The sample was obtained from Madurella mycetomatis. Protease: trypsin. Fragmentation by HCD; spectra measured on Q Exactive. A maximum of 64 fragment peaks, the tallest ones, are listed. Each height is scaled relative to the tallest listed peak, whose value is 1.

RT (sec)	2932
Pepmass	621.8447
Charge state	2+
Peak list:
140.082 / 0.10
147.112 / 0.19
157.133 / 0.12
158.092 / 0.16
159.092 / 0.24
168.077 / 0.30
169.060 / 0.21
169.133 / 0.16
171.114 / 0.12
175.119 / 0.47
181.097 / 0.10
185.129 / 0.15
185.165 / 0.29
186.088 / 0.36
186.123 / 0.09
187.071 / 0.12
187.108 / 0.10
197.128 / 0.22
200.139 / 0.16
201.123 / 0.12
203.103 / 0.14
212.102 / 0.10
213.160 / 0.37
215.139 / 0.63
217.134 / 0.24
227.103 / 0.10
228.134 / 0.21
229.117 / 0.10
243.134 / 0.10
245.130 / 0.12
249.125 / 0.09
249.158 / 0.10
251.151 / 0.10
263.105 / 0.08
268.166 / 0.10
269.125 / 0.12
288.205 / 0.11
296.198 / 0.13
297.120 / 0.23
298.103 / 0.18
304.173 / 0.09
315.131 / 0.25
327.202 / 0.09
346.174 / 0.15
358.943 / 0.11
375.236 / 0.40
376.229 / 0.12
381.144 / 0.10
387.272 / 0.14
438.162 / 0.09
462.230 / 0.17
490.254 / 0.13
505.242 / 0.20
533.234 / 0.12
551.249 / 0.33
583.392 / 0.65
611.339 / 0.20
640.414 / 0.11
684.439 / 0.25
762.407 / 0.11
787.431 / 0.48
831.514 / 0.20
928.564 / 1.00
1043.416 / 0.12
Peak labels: 175.12 (y1) | 288.21 (y2) | 387.27 (y3) | 583.39 (y5) | 684.44 (y6) | 831.51 (y7) | 928.56 (y8) | 186.09 (b2) | 315.13 (b3) | 168.08 (b2-H2O) | 169.06 (b2-NH3) | 297.12 (b3-H2O) | 298.10 (b3-NH3) | 158.09 (a2) | 296.20 (PVV internal) | 346.17 (PFT internal)
Sequence: QGEPFTPVVLR (confident)
PTMs: none
Monoisotopic mass: 1241.6768 Da
Precursor mass error: -1.6 ppm
Explained intensity: 38%
Species: Madurella mycetomatis
Stretches of unproven order: Q1-G2, P7-V8